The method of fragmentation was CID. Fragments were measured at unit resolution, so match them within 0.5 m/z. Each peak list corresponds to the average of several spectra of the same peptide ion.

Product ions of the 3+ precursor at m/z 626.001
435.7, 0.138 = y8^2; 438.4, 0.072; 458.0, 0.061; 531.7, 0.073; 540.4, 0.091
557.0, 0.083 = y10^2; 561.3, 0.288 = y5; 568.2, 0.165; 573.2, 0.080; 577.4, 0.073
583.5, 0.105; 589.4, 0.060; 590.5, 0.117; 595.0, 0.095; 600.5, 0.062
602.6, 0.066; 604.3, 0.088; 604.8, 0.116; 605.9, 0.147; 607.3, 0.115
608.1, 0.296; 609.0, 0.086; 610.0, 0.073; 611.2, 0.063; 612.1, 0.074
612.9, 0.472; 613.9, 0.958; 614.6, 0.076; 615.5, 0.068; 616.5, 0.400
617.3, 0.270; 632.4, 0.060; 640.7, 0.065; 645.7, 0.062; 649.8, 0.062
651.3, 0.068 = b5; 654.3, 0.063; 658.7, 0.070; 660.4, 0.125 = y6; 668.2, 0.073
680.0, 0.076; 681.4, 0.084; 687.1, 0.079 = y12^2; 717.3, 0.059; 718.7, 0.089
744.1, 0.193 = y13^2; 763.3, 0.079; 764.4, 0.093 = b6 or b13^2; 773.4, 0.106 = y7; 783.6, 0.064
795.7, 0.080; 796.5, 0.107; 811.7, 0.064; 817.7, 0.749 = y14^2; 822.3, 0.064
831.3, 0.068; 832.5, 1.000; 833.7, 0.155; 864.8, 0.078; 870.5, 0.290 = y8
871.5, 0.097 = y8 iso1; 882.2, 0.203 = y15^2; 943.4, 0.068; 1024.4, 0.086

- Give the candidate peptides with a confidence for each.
  IEM[+15.9949]NFLNKPIVPDTTK (confident, 99%)